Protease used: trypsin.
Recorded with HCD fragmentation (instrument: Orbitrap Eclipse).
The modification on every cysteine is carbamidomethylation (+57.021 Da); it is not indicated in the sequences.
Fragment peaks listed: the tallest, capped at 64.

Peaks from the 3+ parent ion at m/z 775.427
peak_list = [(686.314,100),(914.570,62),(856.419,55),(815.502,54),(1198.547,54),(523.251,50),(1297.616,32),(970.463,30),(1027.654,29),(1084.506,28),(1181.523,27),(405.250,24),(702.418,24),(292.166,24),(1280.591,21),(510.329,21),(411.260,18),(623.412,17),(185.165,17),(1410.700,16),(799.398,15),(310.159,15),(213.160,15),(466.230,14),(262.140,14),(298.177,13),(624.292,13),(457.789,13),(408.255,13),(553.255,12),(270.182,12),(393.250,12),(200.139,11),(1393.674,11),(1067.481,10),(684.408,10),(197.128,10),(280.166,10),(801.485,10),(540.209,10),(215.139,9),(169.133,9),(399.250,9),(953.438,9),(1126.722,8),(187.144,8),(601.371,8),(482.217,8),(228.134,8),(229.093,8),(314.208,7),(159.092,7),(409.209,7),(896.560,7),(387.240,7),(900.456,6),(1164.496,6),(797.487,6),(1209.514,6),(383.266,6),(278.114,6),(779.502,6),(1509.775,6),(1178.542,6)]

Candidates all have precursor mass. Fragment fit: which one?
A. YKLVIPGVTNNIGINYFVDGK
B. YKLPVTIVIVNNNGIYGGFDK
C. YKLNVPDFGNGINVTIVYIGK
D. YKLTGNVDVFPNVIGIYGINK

B. The b and y ion matches total 2 for A, 23 for B, 2 for C and 2 for D.

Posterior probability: 99%
Peak assignments: PV-CO internal at 169.133, IV-CO internal at 185.165, TI-CO internal at 187.144, PV internal at 197.128, IV internal at 213.160, TI internal at 215.139, NN internal at 229.093, y2 at 262.140, YGG internal at 278.114, PVT-H2O internal at 280.166, b2 at 292.166, PVT internal at 298.177, VTI internal at 314.208, b3-H2O at 387.240, b7-H2O^2+ at 399.250, b3 at 405.250, b7^2+ at 408.255, y3 at 409.209, LPVT internal at 411.260, b8^2+ at 457.789, y4 at 466.230, PVTIV internal at 510.329, y5 at 523.251, b5 at 601.371, PVTIVI internal at 623.412, b6-H2O at 684.408, y6 at 686.314, b6 at 702.418, b7-H2O at 797.487, y7 at 799.398, b7 at 815.502, y8 at 856.419, b8-H2O at 896.560, b8 at 914.570, y9-NH3 at 953.438, y9 at 970.463, b9 at 1027.654, y10-NH3 at 1067.481, y10 at 1084.506, b10 at 1126.722, y11-NH3 at 1181.523, y11 at 1198.547, y12-NH3 at 1280.591, y12 at 1297.616, y13-NH3 at 1393.674, y13 at 1410.700, y14 at 1509.775